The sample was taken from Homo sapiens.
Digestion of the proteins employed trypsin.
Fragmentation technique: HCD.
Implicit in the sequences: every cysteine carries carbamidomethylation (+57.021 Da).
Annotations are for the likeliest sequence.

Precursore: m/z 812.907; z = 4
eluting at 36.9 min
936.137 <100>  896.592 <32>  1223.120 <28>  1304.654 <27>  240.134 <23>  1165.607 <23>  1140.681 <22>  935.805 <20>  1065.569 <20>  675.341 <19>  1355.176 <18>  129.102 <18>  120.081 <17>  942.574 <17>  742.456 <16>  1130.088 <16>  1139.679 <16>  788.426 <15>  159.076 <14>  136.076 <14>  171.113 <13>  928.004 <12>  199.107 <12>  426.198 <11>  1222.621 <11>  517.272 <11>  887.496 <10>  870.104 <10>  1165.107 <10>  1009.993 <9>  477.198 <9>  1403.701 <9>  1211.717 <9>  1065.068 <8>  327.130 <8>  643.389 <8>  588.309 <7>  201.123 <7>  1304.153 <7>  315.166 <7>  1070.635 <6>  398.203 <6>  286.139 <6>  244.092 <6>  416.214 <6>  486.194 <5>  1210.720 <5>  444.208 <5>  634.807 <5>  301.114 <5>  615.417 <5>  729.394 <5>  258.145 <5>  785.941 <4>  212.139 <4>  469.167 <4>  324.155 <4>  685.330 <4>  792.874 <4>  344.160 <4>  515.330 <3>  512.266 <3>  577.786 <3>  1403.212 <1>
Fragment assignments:
517.272	y5+
588.309	y6+ +A
675.341	y7+ +S
788.426	y8+ +L
887.496	y9+ +V
1065.068	y19++
1165.107	y21++ +AE
1222.621	y22++ +D
1304.153	y23++ +Y
1403.212	y25++ +PT
935.805	y25+++
159.076	b2+ +GT
258.145	b3+ +V
315.166	b4+ +G
444.208	b5+ +E
240.134	b3-H2O+
426.198	b5-H2O+
416.214	a5+
286.139	int VGE
301.114	int GNE
477.198	int PTYD
120.081	immonium F
136.076	immonium Y
1065.569	y19++ 13C
1165.607	y21++ 13C
1223.120	y22++ 13C
Shortlist:
* GTVGEPTYDAEFQHFLRGNEIVLSAGSTPR, probability 90%
Formula: C143H218N40O47; Calculated monoisotopic mass: 3247.5898 Da; Share of listed intensity explained: 40%; Backbone bonds with an ion: 13 of 29; Species: Homo sapiens; Measured neutral mass: 3247.599 Da